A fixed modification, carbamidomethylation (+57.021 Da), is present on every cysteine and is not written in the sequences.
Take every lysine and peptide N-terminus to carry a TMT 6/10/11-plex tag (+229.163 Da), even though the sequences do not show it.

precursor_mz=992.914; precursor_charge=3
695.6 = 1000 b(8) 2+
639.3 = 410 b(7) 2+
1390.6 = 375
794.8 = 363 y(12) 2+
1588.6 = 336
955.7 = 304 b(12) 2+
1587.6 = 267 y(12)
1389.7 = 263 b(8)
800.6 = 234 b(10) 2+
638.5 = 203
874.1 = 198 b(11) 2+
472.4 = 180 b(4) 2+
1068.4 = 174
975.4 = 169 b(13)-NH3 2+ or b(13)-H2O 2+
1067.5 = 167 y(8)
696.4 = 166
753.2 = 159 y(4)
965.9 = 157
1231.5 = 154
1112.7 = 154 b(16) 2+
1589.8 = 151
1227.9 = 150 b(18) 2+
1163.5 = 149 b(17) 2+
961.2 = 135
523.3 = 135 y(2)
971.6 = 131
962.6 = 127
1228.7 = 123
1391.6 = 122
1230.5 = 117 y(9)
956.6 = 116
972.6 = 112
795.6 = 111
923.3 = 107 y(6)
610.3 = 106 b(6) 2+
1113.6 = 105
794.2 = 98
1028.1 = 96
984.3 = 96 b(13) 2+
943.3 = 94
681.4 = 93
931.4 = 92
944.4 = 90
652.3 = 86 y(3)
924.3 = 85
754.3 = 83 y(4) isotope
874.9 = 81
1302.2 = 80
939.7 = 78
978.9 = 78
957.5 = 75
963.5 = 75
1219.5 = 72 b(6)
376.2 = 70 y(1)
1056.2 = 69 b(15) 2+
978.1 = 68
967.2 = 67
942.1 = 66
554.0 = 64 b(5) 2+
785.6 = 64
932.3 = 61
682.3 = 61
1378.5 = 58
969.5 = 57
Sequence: KQLDYLGIPLFYGSGLTEFK - firm, 99%
Mods: only the fixed ones | Intensity explained: 54% | Bonds covered: 15 of 19 | Neutral mass: 2975.720 Da | Order not fixed by the main ion series: K1-D4, P9-L10

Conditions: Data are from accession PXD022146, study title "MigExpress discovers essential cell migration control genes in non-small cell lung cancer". Species: Homo sapiens. Sample details: material: cultured cells (cell lysate); medium: RPMI with 10% FBS. Protease used: trypsin. Instrument: Orbitrap Fusion Lumos (fragmentation by CID). Fragment tolerance: 0.5 m/z.